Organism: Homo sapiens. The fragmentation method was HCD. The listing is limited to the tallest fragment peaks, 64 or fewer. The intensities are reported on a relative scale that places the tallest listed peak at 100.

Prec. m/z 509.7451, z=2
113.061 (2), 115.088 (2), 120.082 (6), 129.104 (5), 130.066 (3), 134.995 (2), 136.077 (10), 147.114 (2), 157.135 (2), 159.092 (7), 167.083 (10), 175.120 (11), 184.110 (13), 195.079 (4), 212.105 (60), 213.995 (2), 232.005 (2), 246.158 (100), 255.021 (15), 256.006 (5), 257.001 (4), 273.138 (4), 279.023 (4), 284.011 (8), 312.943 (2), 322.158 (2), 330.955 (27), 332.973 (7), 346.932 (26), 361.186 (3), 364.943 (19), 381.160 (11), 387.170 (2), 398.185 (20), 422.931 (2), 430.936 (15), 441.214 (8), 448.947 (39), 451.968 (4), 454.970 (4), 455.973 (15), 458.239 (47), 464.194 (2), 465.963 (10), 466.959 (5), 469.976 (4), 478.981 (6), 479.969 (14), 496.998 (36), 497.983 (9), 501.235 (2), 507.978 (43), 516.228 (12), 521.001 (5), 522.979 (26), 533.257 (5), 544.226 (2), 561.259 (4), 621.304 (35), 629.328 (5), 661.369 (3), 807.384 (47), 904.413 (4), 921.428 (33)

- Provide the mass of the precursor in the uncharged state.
  Subtract 1.00728 from the m/z and multiply the result by 2: 1017.476 Da.

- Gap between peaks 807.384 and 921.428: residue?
  Difference 114.044, in line with asparagine (N) (residue mass 114.043).

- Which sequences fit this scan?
  1) PNWYPDAR | 99%

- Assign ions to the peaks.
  [(175.120, "y1"), (246.158, "y2"), (361.186, "y3"), (458.239, "y4"), (621.304, "y5"), (807.384, "y6"), (921.428, "y7"), (212.105, "b2"), (398.185, "b3"), (441.214, "y4-NH3"), (195.079, "b2-NH3"), (381.160, "b3-NH3"), (544.226, "b4-NH3"), (184.110, "a2"), (501.235, "p-NH3++"), (464.194, "int(NWY)"), (136.077, "Imm-Y"), (159.092, "Imm-W")]

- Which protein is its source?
  ATP-dependent RNA helicase SUPV3L1, mitochondrial (SUPV3L1, Q8IYB8), residues 189 to 196.

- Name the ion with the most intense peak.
  Ion y2 is the peak at m/z 246.158: the last 2 residues (AR), charge 1+.

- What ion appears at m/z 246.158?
  The peak at m/z 246.158 is y2: the last 2 residues (AR), charge 1+.

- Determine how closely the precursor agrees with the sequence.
  Calculated m/z: 509.7407; error: +8.6 ppm.